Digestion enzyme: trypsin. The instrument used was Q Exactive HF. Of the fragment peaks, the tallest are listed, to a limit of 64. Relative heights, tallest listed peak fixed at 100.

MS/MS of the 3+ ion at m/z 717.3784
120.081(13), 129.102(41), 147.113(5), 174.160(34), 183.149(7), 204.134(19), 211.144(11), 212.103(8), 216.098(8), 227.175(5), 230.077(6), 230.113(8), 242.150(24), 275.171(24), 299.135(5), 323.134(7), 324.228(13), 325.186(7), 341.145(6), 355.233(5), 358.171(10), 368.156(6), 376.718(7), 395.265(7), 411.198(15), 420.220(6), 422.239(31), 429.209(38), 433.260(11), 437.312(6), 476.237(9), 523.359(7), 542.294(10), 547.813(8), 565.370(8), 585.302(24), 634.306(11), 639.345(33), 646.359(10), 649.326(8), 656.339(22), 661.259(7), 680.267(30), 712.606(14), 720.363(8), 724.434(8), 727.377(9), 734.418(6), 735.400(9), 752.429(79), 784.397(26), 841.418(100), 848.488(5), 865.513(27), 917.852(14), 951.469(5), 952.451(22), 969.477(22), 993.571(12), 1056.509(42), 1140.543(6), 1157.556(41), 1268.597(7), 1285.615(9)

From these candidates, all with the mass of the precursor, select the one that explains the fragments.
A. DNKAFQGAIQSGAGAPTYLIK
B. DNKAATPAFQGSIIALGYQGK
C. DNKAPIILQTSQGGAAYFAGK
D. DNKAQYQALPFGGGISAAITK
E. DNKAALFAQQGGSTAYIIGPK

Final answer: C, DNKAPIILQTSQGGAAYFAGK.

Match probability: 0.99
Assigned peaks: 120.081: Imm-F | 129.102: y1-H2O | 147.113: y1 | 183.149: internal PI-CO | 204.134: y2 | 211.144: internal PI | 212.103: internal QT-H2O | 216.098: internal SQ | 227.175: internal II | 230.077: b2 | 230.113: internal QT | 242.150: internal LQ | 275.171: y3 | 324.228: internal PII | 341.145: b3-NH3 | 355.233: internal ILQ | 358.171: b3 | 376.718: b7²⁺ | 395.265: internal APII | 411.198: b4-H2O | 422.239: y4 | 429.209: b4 | 433.260: b8²⁺ | 437.312: internal PIIL | 547.813: b10²⁺ | 565.370: internal PIILQ | 585.302: y5 | 634.306: y13-H2O²⁺ | 639.345: b6 | 646.359: b12-H2O²⁺ | 656.339: y6 | 724.434: a7 | 727.377: y7 | 734.418: b7-H2O | 735.400: b7-NH3 | 752.429: b7 | 784.397: y8 | 841.418: y9 | 848.488: b8-NH3 | 865.513: b8 | 952.451: y10-NH3 | 969.477: y10 | 993.571: b9 | 1056.509: y11 | 1157.556: y12 | 1268.597: y13-NH3 | 1285.615: y13